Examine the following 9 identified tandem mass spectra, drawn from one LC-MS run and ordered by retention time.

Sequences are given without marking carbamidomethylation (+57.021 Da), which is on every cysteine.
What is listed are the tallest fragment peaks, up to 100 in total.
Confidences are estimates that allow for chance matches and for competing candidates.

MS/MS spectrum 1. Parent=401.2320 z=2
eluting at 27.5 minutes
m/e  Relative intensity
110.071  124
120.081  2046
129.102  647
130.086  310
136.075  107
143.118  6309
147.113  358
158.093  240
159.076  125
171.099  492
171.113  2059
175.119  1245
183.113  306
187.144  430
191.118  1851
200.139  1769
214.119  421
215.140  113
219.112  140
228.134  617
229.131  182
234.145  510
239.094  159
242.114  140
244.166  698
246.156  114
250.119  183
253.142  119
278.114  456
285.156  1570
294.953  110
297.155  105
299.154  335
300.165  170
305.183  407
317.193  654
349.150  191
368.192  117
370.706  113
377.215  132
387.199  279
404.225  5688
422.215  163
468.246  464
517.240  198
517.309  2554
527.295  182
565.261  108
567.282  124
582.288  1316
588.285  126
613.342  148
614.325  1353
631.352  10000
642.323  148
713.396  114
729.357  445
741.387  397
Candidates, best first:
#1 AVNISAAR (prob. 99%)
Molecular formula: C33H60N12O11
Fragment assignments: a2 = 143.12; y1-NH3 = 158.09; int(SA) = 159.08; b2 = 171.11; y1 = 175.12; int(NI-CO) = 200.14; int(VN) = 214.12; int(NI) = 228.13; y2-NH3 = 229.13; y2 = 246.16; b3 = 285.16; y3-NH3 = 300.17; y3 = 317.19; y4-NH3 = 387.20; y4 = 404.23; b5-NH3 = 468.25; y5 = 517.31; y6-H2O = 613.34; y6-NH3 = 614.33; y6 = 631.35; y7-NH3 = 713.40

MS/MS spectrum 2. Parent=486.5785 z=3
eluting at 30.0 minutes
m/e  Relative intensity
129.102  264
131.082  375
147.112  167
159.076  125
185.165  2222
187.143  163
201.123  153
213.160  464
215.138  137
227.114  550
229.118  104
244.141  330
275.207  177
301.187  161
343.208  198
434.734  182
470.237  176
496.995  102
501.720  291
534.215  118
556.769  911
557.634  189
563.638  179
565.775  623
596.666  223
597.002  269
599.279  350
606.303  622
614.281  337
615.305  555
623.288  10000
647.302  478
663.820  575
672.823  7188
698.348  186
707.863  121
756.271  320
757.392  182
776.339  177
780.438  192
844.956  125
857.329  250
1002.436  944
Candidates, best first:
#1 IVSRPEELREDD (prob. 99%)
Molecular formula: C60H100N18O24
Fragment assignments: a2 = 185.17; b2 = 213.16; int(SR) = 244.14; int(VSR) = 343.21; int(SRPE) = 470.24; y8^2+ = 501.72; y4 = 534.22; y10-H2O^2+ = 614.28; y10^2+ = 623.29; y5 = 647.30; y11-H2O^2+ = 663.82; y11^2+ = 672.82; y6 = 776.34; y8 = 1002.44

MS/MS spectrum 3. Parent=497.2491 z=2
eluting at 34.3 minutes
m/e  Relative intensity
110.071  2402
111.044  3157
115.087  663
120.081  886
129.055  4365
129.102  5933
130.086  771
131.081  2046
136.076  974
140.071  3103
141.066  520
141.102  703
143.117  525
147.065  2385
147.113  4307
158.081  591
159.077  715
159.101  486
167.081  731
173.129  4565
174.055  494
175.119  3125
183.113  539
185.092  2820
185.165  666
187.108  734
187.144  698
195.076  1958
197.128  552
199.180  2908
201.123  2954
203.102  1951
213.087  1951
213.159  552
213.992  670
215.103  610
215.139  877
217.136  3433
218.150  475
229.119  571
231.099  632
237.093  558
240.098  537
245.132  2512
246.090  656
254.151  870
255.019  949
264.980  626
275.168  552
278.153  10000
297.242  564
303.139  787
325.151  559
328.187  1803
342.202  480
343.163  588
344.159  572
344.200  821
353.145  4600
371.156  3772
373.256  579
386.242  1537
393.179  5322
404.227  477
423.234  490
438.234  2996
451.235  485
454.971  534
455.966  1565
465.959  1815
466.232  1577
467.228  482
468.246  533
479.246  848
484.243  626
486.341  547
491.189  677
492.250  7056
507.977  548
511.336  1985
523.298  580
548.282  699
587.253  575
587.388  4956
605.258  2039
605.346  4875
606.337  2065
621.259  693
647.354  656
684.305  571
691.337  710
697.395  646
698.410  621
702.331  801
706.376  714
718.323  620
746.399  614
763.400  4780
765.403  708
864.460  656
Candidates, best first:
#1 ETGTLVDMK (prob. 99%)
Molecular formula: C41H72N10O16S
Fragment assignments: y1-H2O = 129.10; y1-NH3 = 130.09; y1 = 147.11; a2 = 203.10; b2-H2O = 213.09; b2 = 231.10; y2 = 278.15; int(LVD) = 328.19; b4-H2O = 371.16; y3 = 393.18; b5-H2O = 484.24; y4 = 492.25; y6 = 706.38; y7 = 763.40; y8 = 864.46

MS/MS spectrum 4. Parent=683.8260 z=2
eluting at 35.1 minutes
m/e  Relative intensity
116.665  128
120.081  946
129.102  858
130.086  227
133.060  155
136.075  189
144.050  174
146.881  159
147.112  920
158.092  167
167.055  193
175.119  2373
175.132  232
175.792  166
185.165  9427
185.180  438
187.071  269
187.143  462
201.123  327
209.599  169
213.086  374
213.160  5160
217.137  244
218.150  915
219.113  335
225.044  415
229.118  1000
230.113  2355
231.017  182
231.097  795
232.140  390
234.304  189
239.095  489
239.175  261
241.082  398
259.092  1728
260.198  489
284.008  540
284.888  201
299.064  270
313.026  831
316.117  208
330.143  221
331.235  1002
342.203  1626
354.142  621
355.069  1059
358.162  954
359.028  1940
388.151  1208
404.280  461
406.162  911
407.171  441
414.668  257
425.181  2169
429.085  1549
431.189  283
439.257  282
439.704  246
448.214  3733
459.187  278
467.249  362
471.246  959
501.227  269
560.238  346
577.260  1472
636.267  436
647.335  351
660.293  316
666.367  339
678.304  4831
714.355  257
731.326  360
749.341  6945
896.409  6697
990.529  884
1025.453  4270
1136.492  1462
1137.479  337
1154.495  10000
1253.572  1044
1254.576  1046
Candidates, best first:
#1 IVEEFATEGTDR (prob. 99%)
Molecular formula: C58H91N15O23
Fragment assignments: Imm-F = 120.08; y1-NH3 = 158.09; y1 = 175.12; a2 = 185.17; int(EG) = 187.07; int(VE-CO) = 201.12; int(TE-H2O) = 213.09; b2 = 213.16; int(FA) = 219.11; int(VE) = 229.12; int(TE) = 231.10; int(EE-H2O) = 241.08; int(EE) = 259.09; b3 = 342.20; int(VEE) = 358.16; int(EEF-H2O) = 388.15; int(EEF) = 406.16; y4-NH3 = 431.19; y8-H2O^2+ = 439.70; y4 = 448.21; b4 = 471.25; y5-NH3 = 560.24; y5 = 577.26; y6-H2O = 660.29; y6 = 678.30; y7-H2O = 731.33; y7 = 749.34; y8 = 896.41; y9 = 1025.45; y10-H2O = 1136.49; y10-NH3 = 1137.48; y10 = 1154.50; y11 = 1253.57; y11 M+1 = 1254.58

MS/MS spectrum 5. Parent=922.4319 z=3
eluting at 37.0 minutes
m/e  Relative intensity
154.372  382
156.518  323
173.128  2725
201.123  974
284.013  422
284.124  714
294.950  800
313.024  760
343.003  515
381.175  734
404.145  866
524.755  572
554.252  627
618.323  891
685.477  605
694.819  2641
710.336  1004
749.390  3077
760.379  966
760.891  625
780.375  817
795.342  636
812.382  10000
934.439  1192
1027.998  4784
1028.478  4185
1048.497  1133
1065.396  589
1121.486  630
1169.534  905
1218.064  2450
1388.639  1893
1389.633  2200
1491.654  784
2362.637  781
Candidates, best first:
#1 SLEPPGEPGPSTNIPENDTVDGREEK via the M+1 peak (prob. 90%)
Molecular formula: C115H182N32O47
Fragment assignments: a2 = 173.13; b2 = 201.12; int(PGE) = 284.12; int(EPPG) = 381.18; y9^2+ = 524.76; y5 = 618.32; y12^2+ = 694.82; b7 = 710.34; y23^3+ = 812.38; y19^2+ = 1028.00; b11 = 1048.50; y22^2+ = 1169.53; y23^2+ = 1218.06; y12 = 1388.64; y12 M+1 = 1389.63

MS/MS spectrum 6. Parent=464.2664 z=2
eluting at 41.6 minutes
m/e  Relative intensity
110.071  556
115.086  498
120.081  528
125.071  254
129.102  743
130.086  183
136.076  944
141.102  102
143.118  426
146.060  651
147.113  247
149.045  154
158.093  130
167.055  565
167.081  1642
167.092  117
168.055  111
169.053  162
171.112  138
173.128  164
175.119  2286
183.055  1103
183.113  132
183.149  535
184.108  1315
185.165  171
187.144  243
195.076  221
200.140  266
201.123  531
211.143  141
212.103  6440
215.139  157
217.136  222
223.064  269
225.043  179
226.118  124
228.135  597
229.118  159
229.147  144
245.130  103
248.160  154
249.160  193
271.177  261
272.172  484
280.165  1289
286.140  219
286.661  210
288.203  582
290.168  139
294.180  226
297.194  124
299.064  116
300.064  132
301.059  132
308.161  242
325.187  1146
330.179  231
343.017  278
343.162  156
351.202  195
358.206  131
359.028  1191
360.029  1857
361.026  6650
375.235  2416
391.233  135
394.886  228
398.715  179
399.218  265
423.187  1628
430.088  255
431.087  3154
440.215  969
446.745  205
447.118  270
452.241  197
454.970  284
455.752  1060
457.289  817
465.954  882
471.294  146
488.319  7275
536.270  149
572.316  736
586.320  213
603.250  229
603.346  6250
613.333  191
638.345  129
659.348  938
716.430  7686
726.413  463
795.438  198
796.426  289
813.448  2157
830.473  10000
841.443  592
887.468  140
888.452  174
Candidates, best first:
#1 PNLDLSIR (prob. 99%)
Molecular formula: C40H70N12O13
Fragment assignments: y1-NH3 = 158.09; int(LS-CO) = 173.13; y1 = 175.12; int(LS-H2O) = 183.11; a2 = 184.11; b2-NH3 = 195.08; int(NL-CO) = 200.14; int(LS) = 201.12; b2 = 212.10; int(NL) = 228.14; int(LD) = 229.12; y2-NH3 = 271.18; y2 = 288.20; a3 = 297.19; b3-NH3 = 308.16; b3 = 325.19; int(NLD) = 343.16; y3-NH3 = 358.21; y3 = 375.24; b4-NH3 = 423.19; b4 = 440.22; parent-NH3^2+ = 455.75; y4-NH3 = 471.29; y4 = 488.32; b5-NH3 = 536.27; y5-NH3 = 586.32; y5 = 603.35; y6 = 716.43; y7-NH3 = 813.45; y7 = 830.47

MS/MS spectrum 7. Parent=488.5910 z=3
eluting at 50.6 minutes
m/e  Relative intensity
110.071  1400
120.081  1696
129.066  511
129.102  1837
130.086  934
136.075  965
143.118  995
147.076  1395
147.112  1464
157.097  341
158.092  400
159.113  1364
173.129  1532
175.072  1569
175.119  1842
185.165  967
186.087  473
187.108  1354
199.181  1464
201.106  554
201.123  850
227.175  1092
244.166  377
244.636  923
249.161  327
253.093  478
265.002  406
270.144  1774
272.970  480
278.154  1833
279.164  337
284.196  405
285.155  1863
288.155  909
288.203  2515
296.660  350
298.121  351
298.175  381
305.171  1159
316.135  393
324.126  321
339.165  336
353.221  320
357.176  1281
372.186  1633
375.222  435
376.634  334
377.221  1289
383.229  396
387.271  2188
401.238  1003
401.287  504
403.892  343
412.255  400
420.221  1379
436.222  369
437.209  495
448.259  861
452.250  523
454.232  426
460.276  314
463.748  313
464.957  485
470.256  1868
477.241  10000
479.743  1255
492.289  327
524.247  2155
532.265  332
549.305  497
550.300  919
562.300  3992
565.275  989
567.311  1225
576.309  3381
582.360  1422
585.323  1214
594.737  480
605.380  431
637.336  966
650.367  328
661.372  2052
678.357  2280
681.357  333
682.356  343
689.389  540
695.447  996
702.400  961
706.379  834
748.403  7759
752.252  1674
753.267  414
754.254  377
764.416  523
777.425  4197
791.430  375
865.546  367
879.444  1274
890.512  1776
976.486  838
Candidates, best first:
#1 SSLLSPMSVNAVMK (prob. 99%)
Molecular formula: C62H110N16O20S2
Fragment assignments: y1-H2O = 129.10; y1-NH3 = 130.09; a2 = 147.08; y1 = 147.11; b2 = 175.07; b3-H2O = 270.14; y2 = 278.15; int(VNA) = 285.16; b3 = 288.16; int(SPM-H2O) = 298.12; int(LSP) = 298.18; int(SPM) = 316.14; int(SVNA) = 372.19; y3 = 377.22; b4-H2O = 383.23; b4 = 401.24; y4 = 448.26; b5-H2O = 470.26; y9-H2O^2+ = 479.74; y10^2+ = 532.27; y5 = 562.30; b6-H2O = 567.31; b6 = 585.32; y6 = 661.37; y7 = 748.40; y8 = 879.44; y9 = 976.49

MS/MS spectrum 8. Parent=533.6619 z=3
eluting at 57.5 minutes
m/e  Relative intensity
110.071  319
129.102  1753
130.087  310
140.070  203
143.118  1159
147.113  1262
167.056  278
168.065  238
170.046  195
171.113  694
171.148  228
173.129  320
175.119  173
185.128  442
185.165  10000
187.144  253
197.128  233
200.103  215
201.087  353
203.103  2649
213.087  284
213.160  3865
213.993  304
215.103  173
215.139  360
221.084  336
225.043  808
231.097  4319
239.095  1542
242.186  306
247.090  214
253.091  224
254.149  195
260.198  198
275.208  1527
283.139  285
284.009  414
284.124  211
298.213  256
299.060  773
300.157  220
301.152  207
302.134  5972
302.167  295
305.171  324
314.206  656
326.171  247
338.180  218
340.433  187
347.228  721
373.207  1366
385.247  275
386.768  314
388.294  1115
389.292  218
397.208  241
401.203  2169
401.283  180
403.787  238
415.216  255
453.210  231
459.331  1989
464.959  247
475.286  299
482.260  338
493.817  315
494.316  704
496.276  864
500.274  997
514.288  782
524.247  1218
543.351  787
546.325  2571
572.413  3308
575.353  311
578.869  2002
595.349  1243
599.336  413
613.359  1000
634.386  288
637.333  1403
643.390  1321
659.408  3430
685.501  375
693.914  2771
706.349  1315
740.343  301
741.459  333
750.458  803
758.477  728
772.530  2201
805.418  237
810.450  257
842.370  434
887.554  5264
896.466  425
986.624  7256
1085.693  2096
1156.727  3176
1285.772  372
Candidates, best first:
#1 VLTEAVVDSILAIKK (prob. 99%)
Molecular formula: C73H131N17O22
Fragment assignments: y1-H2O = 129.10; y1-NH3 = 130.09; int(AV-CO) = 143.12; y1 = 147.11; int(AV) = 171.11; int(LA) = 185.13; a2 = 185.17; int(LT-CO) = 187.14; int(LT-H2O) = 197.13; int(EA) = 201.09; int(TE-CO) = 203.10; int(TE-H2O) = 213.09; b2 = 213.16; int(VD) = 215.10; int(LT) = 215.14; int(TE) = 231.10; int(IK) = 242.19; y2 = 275.21; int(TEA-H2O) = 284.12; int(ILA) = 298.21; int(EAV) = 300.16; int(TEA) = 302.13; b3 = 314.21; int(SILA) = 385.25; y7^2+ = 386.77; y3 = 388.29; int(TEAV) = 401.20; int(LTEA) = 415.22; y4 = 459.33; y9^2+ = 493.82; b5-H2O = 496.28; b5 = 514.29; y10^2+ = 543.35; y5 = 572.41; y11^2+ = 578.87; b6-H2O = 595.35; b6 = 613.36; y12-H2O^2+ = 634.39; y12^2+ = 643.39; y6 = 685.50; y13^2+ = 693.91; y14-H2O^2+ = 741.46; y14^2+ = 750.46; y7 = 772.53; y8 = 887.55; b9-H2O = 896.47; y9 = 986.62; y10 = 1085.69; y11 = 1156.73; y12 = 1285.77

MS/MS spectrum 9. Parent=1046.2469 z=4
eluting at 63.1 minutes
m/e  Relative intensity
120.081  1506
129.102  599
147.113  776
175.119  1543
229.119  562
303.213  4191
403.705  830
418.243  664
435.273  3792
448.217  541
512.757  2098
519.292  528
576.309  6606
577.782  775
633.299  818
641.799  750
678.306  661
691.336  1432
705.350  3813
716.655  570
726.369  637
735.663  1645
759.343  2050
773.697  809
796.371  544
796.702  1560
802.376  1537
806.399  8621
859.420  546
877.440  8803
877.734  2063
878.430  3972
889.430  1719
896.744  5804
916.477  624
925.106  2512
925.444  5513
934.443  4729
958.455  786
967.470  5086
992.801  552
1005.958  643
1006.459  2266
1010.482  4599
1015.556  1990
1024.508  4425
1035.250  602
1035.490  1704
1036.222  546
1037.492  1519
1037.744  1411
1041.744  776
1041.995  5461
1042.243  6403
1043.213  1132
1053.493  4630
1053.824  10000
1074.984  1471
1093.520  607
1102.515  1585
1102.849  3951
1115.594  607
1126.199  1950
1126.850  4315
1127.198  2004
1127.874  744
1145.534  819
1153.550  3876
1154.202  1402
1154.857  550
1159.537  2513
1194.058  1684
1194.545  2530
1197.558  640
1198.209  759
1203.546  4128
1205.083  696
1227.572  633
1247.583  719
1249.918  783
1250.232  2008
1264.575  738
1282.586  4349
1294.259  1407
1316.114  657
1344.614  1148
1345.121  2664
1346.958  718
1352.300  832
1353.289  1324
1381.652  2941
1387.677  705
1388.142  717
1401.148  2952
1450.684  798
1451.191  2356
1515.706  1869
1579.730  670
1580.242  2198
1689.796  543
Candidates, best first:
#1 [Acetyl]-CGNQIGFEFWKQLCAEHGISPEGIVEEFATEGTDRK (prob. 90%)
Molecular formula: C183H273N49O60S2
Fragment assignments: Imm-F = 120.08; y1-H2O = 129.10; y1 = 147.11; int(VE) = 229.12; y2 = 303.21; y7^2+ = 403.71; y3 = 418.24; y9^2+ = 512.76; y4 = 519.29; y5 = 576.31; y11^2+ = 641.80; y12^2+ = 691.34; y6 = 705.35; b17^3+ = 716.66; b18^3+ = 735.66; b20^3+ = 802.38; y7 = 806.40; y8-H2O = 859.42; y8 = 877.44; b22^3+ = 877.73; y16^2+ = 889.43; b23^3+ = 896.74; y25^3+ = 925.11; y25^3+ M+1 = 925.44; b24^3+ = 934.44; b25^3+ = 967.47; b16^2+ = 1005.96; b26^3+ = 1010.48; y9 = 1024.51; parent-H2O^4+ = 1041.74; parent-NH3^4+ = 1042.00; parent-NH3^4+ M+1 = 1042.24; b27^3+ = 1053.49; b27^3+ M+1 = 1053.82; b28^3+ = 1102.52; b28^3+ M+1 = 1102.85; b29^3+ = 1126.20; y10 = 1153.55; b19^2+ = 1159.54; b20-H2O^2+ = 1194.06; b20-NH3^2+ = 1194.55; y32^3+ = 1227.57; y11-H2O = 1264.58; y11 = 1282.59; b22^2+ = 1316.11; b23^2+ = 1344.61; b23^2+ M+1 = 1345.12; y12 = 1381.65; b24^2+ = 1401.15; b25^2+ = 1450.68; y26^2+ = 1451.19; b27^2+ = 1579.73; b27^2+ M+1 = 1580.24

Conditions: Sample: Homo sapiens. How were the ions fragmented? By HCD.